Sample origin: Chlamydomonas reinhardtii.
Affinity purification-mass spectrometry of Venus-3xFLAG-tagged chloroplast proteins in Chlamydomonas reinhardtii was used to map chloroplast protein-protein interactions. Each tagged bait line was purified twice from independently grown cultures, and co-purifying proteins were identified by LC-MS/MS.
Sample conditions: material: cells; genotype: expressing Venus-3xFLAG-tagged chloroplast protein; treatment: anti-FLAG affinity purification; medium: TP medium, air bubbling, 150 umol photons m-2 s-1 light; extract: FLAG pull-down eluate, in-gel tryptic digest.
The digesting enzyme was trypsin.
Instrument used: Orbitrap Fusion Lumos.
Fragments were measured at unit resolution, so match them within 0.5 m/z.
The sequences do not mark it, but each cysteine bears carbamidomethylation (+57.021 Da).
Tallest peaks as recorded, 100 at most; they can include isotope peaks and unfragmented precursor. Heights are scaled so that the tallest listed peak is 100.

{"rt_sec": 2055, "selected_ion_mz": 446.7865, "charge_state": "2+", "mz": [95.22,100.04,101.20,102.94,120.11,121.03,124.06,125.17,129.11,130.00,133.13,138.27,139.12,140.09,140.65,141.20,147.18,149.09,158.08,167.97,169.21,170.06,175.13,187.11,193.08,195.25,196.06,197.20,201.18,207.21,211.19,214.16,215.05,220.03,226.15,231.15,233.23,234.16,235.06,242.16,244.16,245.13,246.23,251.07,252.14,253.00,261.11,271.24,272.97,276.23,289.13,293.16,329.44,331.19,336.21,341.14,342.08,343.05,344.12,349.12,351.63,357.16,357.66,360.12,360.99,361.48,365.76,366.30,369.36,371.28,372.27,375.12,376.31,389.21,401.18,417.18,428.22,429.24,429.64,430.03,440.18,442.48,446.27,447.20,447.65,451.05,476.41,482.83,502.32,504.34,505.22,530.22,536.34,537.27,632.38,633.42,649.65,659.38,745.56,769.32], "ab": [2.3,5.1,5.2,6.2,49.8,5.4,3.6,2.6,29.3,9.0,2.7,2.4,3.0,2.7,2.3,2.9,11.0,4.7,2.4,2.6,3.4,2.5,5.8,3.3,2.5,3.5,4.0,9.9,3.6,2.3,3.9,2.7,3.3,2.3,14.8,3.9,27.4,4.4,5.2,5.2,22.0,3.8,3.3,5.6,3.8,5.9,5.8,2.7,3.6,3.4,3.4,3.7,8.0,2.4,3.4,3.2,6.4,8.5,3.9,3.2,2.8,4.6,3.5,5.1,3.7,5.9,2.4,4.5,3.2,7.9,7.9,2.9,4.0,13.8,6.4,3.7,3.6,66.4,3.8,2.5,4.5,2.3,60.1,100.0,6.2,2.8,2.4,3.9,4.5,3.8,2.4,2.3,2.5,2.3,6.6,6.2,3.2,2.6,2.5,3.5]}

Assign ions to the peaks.
129.11 y1-H2O, 147.18 y1, 226.15 y2-H2O, 233.23 a2, 244.16 y2, 261.11 b2, 357.16 y3, 371.28 b3-H2O, 372.27 b3-NH3, 389.21 b3, 504.34 y4, 536.34 b4, 632.38 y5, 745.56 y6

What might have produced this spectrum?
FIKFLPK (very strong)

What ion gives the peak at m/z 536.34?
m/z 536.34 is identified as b4, representing the first 4 residues (FIKF), charge 1+.

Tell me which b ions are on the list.
b2, b3 and b4.

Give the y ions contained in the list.
y1, y2, y3, y4, y5 and y6.

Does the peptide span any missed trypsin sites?
Number missed: 1, directly after K3.